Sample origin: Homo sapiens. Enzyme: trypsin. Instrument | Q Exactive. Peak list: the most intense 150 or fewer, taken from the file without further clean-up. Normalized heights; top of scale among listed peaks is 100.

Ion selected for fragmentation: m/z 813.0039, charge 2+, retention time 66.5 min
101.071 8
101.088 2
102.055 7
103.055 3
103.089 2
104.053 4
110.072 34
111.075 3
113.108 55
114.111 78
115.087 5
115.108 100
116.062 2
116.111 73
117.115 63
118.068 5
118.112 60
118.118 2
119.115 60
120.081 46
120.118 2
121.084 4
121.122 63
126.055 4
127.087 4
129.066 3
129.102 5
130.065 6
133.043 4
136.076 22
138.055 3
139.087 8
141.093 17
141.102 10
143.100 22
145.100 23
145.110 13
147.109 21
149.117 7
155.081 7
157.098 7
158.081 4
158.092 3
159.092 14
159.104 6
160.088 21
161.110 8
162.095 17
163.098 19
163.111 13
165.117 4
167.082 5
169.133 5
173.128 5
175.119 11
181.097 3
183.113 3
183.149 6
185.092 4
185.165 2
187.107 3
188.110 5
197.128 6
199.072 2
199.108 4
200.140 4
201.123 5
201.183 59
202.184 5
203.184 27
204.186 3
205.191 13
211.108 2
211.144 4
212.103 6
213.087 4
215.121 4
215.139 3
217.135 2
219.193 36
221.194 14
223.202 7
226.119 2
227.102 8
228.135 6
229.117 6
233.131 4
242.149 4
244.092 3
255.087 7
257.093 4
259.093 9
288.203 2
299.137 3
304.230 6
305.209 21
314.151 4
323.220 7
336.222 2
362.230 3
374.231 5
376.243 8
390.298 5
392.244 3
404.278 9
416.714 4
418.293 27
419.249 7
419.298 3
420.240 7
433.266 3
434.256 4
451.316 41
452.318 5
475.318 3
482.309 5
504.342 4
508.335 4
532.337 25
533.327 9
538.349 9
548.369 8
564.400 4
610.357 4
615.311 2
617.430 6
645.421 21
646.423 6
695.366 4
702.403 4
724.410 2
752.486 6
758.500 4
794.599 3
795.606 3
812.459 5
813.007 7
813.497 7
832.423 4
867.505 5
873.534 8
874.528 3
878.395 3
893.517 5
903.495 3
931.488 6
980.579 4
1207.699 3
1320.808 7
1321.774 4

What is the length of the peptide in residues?
Peptide length = 9 residues.

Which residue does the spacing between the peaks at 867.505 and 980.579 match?
The spacing of 113.074 matches leucine or isoleucine (L/I), whose residue mass is 113.084.

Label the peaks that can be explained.
y1 +K(itraq8) 451.316, y2 +S 538.349, y4 +TL 752.486, y5 +D 867.505, y5^2+ 434.256, y6 +L 980.579, y8 +NI 1207.699, b1 +(itraq8)-L 418.293, b2 +N 532.337, b3 +I 645.421, b4 +L 758.500, b5 +D 873.534, a1 390.298, a2 504.342, a3 617.430, parent^2+ 813.007, tag ion 305.209, tag reporter 113.108, tag reporter 114.111, tag reporter 115.108, tag reporter 116.111, tag reporter 117.115, tag reporter 118.112, tag reporter 118.118, tag reporter 119.115, tag reporter 120.118, tag reporter 121.122, b1 iso1 419.298, y1 iso1 452.318, b3 iso1 646.423

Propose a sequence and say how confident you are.
(itraq8)-LNILDTLSK(itraq8) 99%

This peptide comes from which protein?
26S proteasome non-ATPase regulatory subunit 2 (PSMD2, Q13200), residues 704 to 712.